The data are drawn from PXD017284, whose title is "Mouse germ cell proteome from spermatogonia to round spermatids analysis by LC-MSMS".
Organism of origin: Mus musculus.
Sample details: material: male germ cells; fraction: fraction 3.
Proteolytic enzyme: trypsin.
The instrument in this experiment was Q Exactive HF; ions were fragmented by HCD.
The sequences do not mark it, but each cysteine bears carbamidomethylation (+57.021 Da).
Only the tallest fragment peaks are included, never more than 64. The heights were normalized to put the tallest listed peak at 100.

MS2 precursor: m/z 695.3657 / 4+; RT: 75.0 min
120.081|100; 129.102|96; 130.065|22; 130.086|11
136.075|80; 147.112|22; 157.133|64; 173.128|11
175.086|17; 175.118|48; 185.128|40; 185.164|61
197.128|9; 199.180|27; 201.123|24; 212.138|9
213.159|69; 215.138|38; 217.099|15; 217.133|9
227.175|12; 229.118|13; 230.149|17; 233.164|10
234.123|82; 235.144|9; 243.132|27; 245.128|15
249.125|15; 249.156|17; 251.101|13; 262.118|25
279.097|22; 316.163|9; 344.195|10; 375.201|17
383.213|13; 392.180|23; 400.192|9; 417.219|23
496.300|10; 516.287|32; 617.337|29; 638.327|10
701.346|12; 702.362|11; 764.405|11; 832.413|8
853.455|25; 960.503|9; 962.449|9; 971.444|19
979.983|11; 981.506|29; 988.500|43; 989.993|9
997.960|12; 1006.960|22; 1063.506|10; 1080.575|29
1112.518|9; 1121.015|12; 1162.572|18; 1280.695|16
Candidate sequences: {"ALIEFTKPFVEEVISDKENKENAK": "high"}
Mods: none; Molecular formula: C125H200N30O41; Theoretical neutral mass: 2777.4487 Da; Intensity explained: 31%; From protein: Glomulin (Glmn, Q8BZM1); Order taken from the database: A1-L2, I3-K7, P8-V13, S15-D16, E18-A23
Peaks accounted for:
- 147.112: y1
- 832.413: y7
- 960.503: y8
- 1162.572: y10
- 638.327: y11++
- 988.500: y17++
- 185.128: b2
- 129.102: y1-H2O
- 130.086: y1-NH3
- 201.123: y2-NH3
- 979.983: y17-NH3++
- 157.133: a2
- 344.195: int. PFV
- 701.346: int. PFVEEV
- 120.081: F immonium